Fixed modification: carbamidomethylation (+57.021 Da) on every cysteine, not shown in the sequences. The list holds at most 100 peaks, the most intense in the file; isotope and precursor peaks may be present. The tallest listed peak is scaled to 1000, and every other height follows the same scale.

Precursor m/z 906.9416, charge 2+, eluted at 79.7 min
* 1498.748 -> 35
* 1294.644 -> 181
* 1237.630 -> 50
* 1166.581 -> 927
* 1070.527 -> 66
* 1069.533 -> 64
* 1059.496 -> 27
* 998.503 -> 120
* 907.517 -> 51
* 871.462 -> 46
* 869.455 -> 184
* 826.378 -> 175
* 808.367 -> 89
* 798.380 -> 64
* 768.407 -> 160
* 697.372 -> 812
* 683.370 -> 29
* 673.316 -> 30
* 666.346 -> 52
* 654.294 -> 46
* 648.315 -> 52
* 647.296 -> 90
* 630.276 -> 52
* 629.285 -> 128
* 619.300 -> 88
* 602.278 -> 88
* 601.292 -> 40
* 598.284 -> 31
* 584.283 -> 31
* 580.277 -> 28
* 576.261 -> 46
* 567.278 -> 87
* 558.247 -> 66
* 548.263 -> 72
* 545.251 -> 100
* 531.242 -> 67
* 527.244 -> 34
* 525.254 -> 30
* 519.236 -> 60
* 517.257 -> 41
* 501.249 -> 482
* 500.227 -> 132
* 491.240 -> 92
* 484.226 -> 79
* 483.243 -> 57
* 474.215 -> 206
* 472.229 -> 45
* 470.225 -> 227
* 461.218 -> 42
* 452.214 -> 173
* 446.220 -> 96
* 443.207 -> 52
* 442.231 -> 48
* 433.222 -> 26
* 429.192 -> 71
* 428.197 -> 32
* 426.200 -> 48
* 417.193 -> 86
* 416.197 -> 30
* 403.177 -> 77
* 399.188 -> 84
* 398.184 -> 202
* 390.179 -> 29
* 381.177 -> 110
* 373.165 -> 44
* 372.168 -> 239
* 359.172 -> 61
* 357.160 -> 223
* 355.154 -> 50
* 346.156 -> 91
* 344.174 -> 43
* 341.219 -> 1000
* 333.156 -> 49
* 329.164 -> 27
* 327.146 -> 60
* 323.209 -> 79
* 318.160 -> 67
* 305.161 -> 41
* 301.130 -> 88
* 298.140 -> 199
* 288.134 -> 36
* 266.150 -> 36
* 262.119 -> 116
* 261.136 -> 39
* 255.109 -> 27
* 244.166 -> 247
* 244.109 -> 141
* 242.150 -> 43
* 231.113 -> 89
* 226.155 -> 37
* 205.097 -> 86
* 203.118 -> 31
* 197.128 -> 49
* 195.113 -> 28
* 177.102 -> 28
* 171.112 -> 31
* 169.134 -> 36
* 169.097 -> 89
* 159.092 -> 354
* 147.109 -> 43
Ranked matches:
* AGWGFGAPAETAPVCPPK	99%
Mods: only the fixed ones | Formula: C83H121N21O23S | Share of listed intensity explained: 67% | Bond coverage: 13 of 17 | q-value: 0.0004 | Protein match: Uncharacterized protein (g.33576, A0A1B6GL70) | Neutral mass: 1811.869 Da | Peptide ends: one end was not made by the enzyme | Stretches of unproven order: A1-W3, P13-V14, P17-K18
Assignments:
- 244.166: y2
- 341.219: y3
- 501.249: y4
- 697.372: y6
- 768.407: y7
- 869.455: y8
- 998.503: y9
- 1069.533: y10
- 1166.581: y11
- 1237.630: y12
- 1294.644: y13
- 1498.748: y15
- 372.168: b4
- 519.236: b5
- 576.261: b6
- 647.296: b7
- 226.155: y2-H2O
- 323.209: y3-H2O
- 483.243: y4-H2O
- 484.226: y4-NH3
- 491.240: y9-NH3^2
- 558.247: b6-H2O
- 629.285: b7-H2O
- 344.174: a4
- 548.263: a6
- 619.300: a7
- 169.097: int AP
- 169.134: int PV-CO
- 177.102: int GF-CO
- 195.113: int PP
- 197.128: int PV
- 205.097: int GF
- 244.109: int GW
- 262.119: int GFG
- 298.140: int PAE
- 301.130: int GWG
- 333.156: int GFGA
- 357.160: int PVC
- 399.188: int PAET
- 428.197: int APVC
- 470.225: int PAETA
- 567.278: int PAETAP
- 159.092: imm(W)

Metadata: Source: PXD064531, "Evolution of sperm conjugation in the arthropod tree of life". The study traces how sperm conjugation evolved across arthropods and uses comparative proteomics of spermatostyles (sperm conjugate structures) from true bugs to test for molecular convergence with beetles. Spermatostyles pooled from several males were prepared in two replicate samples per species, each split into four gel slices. Recorded for this sample: organism: Cuerna striata; material: spermatostyles (pooled from several males); extract: SDS-PAGE gel slice, in-gel tryptic digest; fraction: gel slice 2. Digestion protease: trypsin. Analysis was carried out on Orbitrap Fusion Lumos.